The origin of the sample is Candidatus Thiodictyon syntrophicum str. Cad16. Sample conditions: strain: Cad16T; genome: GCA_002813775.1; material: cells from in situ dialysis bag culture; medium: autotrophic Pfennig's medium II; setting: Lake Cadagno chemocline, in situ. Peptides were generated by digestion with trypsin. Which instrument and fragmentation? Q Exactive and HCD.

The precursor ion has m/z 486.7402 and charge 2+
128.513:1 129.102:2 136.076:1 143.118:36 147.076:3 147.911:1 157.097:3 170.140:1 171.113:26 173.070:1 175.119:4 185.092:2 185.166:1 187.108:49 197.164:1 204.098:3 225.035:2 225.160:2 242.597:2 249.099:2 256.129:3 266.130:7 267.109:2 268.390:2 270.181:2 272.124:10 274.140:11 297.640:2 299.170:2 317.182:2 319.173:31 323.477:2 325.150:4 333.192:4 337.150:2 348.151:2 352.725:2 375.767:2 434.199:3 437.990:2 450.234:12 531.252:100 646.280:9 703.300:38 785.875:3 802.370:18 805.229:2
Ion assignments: y1 at 175.119, y3 at 319.173, y4 at 434.199, y5 at 531.252, y5^2 at 266.130, y6 at 646.280, y7 at 703.300, y8 at 802.370, b2 at 171.113, b3 at 270.181, a2 at 143.118, internal-VG-28 at 129.102, internal-VG at 157.097, internal-VGD at 272.124
Leading candidate: GLVGDPDGSR (firm)
Modifications: none
Elemental formula: C39H65N13O16
Error: -1.4 ppm
Protein match: Porphobilinogen deaminase (hemC, A0A2K8U619)
Protein positions: 260-269
Observed mass: 971.466 Da
Residues whose order the peaks leave open: G1-L2, G8-S9